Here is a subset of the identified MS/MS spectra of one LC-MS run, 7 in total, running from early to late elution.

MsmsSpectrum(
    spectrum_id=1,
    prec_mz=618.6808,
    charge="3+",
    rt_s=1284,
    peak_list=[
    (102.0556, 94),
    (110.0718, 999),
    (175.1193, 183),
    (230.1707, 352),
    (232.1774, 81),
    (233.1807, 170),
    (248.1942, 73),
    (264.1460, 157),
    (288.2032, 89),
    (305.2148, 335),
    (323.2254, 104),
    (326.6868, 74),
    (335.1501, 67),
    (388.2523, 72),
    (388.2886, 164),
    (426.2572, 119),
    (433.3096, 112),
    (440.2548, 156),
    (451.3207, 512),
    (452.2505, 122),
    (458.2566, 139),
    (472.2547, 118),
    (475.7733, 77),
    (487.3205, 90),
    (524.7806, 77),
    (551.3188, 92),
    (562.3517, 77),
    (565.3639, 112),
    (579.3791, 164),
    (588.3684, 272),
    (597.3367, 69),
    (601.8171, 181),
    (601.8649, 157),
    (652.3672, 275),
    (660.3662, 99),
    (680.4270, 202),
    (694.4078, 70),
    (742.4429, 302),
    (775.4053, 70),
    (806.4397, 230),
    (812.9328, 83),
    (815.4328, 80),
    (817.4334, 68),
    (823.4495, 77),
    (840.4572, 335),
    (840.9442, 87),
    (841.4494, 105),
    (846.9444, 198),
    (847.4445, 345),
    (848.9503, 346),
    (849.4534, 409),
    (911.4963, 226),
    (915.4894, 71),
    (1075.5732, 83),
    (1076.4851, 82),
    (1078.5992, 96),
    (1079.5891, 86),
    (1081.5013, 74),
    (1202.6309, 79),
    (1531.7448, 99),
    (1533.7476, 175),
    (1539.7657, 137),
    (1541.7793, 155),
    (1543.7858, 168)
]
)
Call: [+304.2071]-SREPTGVEENK[+304.2071]
Probability correct: 0.90
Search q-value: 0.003; Protein's organism: Homo sapiens; Order taken from the database: S1-V7
Fragment matches: y1 at 451.3207 | cleaved tag at 305.2148 | y1-H2O at 433.3096 | y2 at 565.3639 | b3-NH3 at 660.3662 | imm E at 102.0556 | y4 at 823.4495 | b6-NH3 at 915.4894 | y3 at 694.4078

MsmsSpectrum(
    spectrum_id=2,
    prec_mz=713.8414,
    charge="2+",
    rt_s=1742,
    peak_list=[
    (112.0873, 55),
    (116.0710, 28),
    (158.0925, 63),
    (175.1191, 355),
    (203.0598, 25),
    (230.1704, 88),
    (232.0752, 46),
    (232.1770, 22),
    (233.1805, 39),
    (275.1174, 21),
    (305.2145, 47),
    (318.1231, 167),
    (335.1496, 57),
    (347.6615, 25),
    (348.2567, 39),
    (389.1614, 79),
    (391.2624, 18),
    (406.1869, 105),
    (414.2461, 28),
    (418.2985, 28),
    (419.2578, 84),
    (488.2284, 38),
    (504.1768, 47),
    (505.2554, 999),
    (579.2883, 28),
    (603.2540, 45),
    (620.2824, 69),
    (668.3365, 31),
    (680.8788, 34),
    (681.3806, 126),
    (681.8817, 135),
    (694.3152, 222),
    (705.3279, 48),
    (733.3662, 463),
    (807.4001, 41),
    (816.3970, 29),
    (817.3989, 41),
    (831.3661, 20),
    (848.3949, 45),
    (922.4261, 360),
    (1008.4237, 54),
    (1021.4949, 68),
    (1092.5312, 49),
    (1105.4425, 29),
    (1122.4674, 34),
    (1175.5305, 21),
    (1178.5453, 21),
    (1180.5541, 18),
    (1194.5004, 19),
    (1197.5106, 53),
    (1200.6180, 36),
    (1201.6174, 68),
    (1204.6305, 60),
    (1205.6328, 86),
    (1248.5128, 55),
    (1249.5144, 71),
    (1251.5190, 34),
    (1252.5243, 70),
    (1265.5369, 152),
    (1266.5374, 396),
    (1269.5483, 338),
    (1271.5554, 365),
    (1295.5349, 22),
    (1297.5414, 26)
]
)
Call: [+304.2071]-NC[+57.0215]DLDVAC[+57.0215]R
Probability correct: 0.99
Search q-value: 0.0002; Protein's organism: Homo sapiens; Order taken from the database: none
Fragment matches: y4 at 505.2554 | y6 at 733.3662 | b5 at 922.4261 | y1 at 175.1191 | b3 at 694.3152 | y2-NH3 at 318.1231 | y3 at 406.1869 | b1 at 419.2578 | y3-NH3 at 389.1614 | y5 at 620.2824 | b6 at 1021.4949 | y1-NH3 at 158.0925 | y2 at 335.1496 | imm R-NH3 at 112.0873 | y8 at 1008.4237 | b7 at 1092.5312 | prec-NH3^2 at 705.3279 | cleaved tag at 305.2145 | internal C[+57.0215]DLD at 504.1768 | internal AC[+57.0215] at 232.0752 | y5-NH3 at 603.2540 | y7 at 848.3949 | b4 at 807.4001 | y4-NH3 at 488.2284 | b2 at 579.2883 | y7-NH3 at 831.3661 | a1 at 391.2624

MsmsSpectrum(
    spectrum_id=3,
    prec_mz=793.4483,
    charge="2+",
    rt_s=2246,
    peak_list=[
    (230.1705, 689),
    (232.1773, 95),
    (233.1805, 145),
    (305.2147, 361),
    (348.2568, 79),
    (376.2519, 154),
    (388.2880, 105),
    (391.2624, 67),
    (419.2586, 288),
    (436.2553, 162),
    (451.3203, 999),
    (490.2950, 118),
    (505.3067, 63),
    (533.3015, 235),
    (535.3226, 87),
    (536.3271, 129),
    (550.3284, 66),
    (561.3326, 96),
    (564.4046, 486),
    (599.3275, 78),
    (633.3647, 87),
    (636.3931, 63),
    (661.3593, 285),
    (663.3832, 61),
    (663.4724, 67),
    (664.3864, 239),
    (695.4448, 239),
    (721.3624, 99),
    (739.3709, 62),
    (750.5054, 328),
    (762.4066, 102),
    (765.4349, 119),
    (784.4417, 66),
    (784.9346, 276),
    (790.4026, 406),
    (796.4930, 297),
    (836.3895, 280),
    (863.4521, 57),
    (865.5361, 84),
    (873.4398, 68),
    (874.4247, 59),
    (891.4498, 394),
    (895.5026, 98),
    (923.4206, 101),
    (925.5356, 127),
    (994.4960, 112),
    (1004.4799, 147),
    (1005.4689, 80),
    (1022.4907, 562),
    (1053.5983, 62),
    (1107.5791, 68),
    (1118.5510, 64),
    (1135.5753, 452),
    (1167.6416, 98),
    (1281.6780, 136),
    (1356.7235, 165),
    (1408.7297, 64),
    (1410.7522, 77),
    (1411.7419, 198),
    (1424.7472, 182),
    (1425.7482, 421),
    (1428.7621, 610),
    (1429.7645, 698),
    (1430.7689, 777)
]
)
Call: [+304.2071]-NNQETMIK[+304.2071]
Probability correct: 0.99
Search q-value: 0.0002; Protein's organism: Homo sapiens; Order taken from the database: none
Fragment matches: y1 at 451.3203 | b6 at 1022.4907 | y2 at 564.4046 | b7 at 1135.5753 | b4 at 790.4026 | b5 at 891.4498 | cleaved tag at 305.2147 | y4 at 796.4930 | b1 at 419.2586 | b3 at 661.3593 | prec-NH3^2 at 784.9346 | y3 at 695.4448 | b2 at 533.3015 | b6-H2O at 1004.4799 | y5 at 925.5356 | a6 at 994.4960 | a4 at 762.4066 | y7 at 1167.6416 | a3 at 633.3647 | b6-NH3 at 1005.4689 | b5-H2O at 873.4398 | a7 at 1107.5791 | a1 at 391.2624 | prec-H2O^2 at 784.4417 | b7-NH3 at 1118.5510 | a2 at 505.3067 | y6 at 1053.5983 | b5-NH3 at 874.4247 | a5 at 863.4521

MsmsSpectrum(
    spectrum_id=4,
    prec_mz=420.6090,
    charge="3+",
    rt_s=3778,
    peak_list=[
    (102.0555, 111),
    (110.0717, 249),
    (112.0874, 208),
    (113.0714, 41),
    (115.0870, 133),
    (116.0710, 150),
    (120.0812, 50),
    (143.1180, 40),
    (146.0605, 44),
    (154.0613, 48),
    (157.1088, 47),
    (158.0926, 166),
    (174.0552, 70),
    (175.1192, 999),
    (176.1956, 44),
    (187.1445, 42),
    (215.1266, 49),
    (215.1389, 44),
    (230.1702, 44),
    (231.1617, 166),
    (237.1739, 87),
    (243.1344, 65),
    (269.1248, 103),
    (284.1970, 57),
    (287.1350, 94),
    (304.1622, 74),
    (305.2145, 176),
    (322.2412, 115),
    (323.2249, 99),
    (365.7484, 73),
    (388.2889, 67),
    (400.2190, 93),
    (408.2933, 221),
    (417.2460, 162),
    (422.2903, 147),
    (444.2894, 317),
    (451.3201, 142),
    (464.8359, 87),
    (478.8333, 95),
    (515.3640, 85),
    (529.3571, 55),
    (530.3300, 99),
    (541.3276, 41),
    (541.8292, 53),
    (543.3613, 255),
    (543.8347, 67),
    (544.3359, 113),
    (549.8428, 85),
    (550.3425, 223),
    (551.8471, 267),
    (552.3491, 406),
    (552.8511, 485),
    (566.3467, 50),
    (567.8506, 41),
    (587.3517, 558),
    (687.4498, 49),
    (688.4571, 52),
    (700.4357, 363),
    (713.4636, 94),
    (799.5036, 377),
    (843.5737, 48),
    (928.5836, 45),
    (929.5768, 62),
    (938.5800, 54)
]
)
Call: [+304.2071]-RVLGLLER
Probability correct: 0.99
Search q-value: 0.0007; Protein's organism: Homo sapiens; Order taken from the database: none
Fragment matches: y1 at 175.1192 | y5 at 587.3517 | y7 at 799.5036 | y6 at 700.4357 | imm R-NH3 at 112.0874 | cleaved tag at 305.2145 | b1^2 at 231.1617 | y1-NH3 at 158.0926 | y3 at 417.2460 | b5^2 at 422.2903 | imm E at 102.0555 | y4 at 530.3300 | b6^2 at 478.8333 | b4-NH3 at 713.4636 | y2-NH3 at 287.1350 | y3-NH3 at 400.2190 | y2 at 304.1622 | b4^2 at 365.7484 | internal LE at 243.1344 | internal LGL at 284.1970 | b5 at 843.5737 | y1-H2O at 157.1088 | internal LE-CO at 215.1389

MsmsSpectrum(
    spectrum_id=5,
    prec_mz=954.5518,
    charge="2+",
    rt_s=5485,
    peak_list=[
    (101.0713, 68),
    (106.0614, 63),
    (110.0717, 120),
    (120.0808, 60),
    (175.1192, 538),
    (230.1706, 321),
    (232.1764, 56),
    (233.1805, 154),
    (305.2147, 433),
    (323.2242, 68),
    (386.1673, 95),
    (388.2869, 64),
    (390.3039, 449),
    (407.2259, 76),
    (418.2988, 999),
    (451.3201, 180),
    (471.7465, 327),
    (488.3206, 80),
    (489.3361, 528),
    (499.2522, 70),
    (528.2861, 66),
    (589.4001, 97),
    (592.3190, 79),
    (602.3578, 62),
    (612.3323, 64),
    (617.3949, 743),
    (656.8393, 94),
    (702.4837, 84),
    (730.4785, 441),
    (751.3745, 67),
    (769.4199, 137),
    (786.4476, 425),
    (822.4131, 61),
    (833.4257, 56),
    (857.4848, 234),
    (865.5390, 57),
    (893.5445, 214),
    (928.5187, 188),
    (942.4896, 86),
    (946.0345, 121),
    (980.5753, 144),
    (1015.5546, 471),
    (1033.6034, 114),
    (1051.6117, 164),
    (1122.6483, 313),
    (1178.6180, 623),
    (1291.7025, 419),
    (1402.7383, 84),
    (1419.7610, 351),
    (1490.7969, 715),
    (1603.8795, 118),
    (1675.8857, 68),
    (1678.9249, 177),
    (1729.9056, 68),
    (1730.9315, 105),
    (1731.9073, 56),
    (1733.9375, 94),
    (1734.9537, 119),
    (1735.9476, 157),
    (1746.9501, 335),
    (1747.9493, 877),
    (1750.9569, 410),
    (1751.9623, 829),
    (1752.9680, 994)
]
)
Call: [+304.2071]-LAQLYSAAPSNSLIR
Probability correct: 0.99
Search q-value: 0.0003; Protein's organism: Homo sapiens; Order taken from the database: P9-S10, S12-I14
Fragment matches: b1 at 418.2988 | b3 at 617.3949 | y14 at 1490.7969 | y11 at 1178.6180 | y1 at 175.1192 | b2 at 489.3361 | y10 at 1015.5546 | a1 at 390.3039 | b4 at 730.4785 | cleaved tag at 305.2147 | y7 at 786.4476 | y12 at 1291.7025 | y13 at 1419.7610 | b8 at 1122.6483 | y8 at 857.4848 | b5 at 893.5445 | y9 at 928.5187 | b7 at 1051.6117 | b6 at 980.5753 | y7-NH3 at 769.4199 | prec-NH3^2 at 946.0345 | b13-NH3 at 1603.8795 | b7-H2O at 1033.6034 | a3 at 589.4001 | internal PSNS at 386.1673 | a4 at 702.4837 | y4 at 488.3206 | internal PSNSL at 499.2522 | imm Q at 101.0713 | internal PSNSLI at 612.3323 | y5 at 602.3578

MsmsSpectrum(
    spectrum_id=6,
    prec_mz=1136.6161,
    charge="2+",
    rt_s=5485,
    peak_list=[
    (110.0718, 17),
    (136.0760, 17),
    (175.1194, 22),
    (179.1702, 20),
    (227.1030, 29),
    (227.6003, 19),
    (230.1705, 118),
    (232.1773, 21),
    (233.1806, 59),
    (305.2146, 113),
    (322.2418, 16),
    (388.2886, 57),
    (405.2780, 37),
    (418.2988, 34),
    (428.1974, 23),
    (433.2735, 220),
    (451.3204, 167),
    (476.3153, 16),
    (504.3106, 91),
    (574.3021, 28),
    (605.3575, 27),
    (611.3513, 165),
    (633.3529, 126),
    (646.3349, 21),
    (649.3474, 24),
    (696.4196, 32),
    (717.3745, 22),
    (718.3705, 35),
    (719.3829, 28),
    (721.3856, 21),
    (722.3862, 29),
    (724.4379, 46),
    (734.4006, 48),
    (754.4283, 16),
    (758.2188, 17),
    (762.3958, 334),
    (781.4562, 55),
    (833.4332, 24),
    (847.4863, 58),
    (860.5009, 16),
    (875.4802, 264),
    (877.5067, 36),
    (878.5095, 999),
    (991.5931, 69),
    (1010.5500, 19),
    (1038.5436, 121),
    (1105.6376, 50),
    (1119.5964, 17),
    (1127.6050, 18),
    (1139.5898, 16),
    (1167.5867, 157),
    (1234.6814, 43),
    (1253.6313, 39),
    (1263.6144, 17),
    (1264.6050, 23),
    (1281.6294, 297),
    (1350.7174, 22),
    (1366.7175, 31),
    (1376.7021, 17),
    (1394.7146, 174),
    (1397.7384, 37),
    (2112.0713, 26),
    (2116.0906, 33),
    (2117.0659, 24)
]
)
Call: [+304.2071]-QAEEIYENIPGLC[+57.0215]K[+304.2071]
Probability correct: 0.99
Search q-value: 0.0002; Protein's organism: Homo sapiens; Order taken from the database: none
Fragment matches: y5 at 878.5095 | b4 at 762.3958 | b8 at 1281.6294 | b5 at 875.4802 | b1 at 433.2735 | b9 at 1394.7146 | y1 at 451.3204 | y2 at 611.3513 | b7 at 1167.5867 | b3 at 633.3529 | b6 at 1038.5436 | cleaved tag at 305.2146 | b2 at 504.3106 | y6 at 991.5931 | a5 at 847.4863 | y4 at 781.4562 | y7 at 1105.6376 | a4 at 734.4006 | y3 at 724.4379 | y8 at 1234.6814 | a8 at 1253.6313 | y9 at 1397.7384 | a1 at 405.2780 | a9 at 1366.7175 | a3 at 605.3575 | internal PGLC[+57.0215] at 428.1974 | b8-NH3 at 1264.6050 | a6 at 1010.5500 | prec-H2O^2 at 1127.6050 | imm Y at 136.0760 | b8-H2O at 1263.6144 | b9-H2O at 1376.7021 | a7 at 1139.5898 | a2 at 476.3153

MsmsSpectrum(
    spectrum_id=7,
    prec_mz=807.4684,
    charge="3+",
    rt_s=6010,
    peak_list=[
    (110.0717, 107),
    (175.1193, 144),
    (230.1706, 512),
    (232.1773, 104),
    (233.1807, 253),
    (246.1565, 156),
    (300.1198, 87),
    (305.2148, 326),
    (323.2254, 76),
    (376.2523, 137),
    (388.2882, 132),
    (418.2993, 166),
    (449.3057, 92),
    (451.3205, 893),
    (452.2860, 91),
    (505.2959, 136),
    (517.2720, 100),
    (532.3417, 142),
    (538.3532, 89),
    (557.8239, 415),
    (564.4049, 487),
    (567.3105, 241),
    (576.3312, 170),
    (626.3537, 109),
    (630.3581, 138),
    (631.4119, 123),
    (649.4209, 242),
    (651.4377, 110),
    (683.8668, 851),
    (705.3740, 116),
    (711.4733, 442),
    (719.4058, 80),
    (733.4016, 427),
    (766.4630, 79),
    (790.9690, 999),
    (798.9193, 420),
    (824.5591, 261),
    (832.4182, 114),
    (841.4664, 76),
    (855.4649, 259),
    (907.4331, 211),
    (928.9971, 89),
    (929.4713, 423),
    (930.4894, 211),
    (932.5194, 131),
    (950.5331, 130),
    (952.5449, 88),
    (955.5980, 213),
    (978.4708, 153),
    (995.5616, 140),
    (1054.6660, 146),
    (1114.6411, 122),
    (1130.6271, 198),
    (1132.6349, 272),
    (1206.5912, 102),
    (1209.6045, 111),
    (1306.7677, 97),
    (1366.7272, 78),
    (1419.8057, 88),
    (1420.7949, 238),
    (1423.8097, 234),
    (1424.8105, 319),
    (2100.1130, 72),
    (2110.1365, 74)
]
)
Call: [+304.2071]-FDK[+304.2071]DHDVMLFLK[+304.2071]
Probability correct: 0.99
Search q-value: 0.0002; Protein's organism: Homo sapiens; Order taken from the database: K3-D4
Fragment matches: y1 at 451.3205 | b6^2 at 683.8668 | y2 at 564.4049 | y3 at 711.4733 | b7^2 at 733.4016 | b8^2 at 798.9193 | b4^2 at 557.8239 | cleaved tag at 305.2148 | y4 at 824.5591 | b9^2 at 855.4649 | b2 at 567.3105 | y5 at 955.5980 | y6 at 1054.6660 | b4 at 1114.6411 | b5^2 at 626.3537 | imm H at 110.0717 | b1 at 452.2860 | b10^2 at 928.9971 | b6 at 1366.7272

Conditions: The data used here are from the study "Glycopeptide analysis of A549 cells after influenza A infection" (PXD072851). Host proteins cross-linked to influenza A haemagglutinin were knocked down by siRNA in A549 cells, and the effect on the host proteome and on haemagglutinin glycosylation after infection was measured. Full proteome and glycopeptide-enriched samples were TMT-labelled, pooled and pre-fractionated before LC-MS/MS; these runs are full-proteome fractions of one TMT set. Sample details: organism: Homo sapiens; influenza A virus; strain: A549; material: cells; fraction: F13. The enzyme used for digestion was trypsin. Peptides were fragmented with HCD.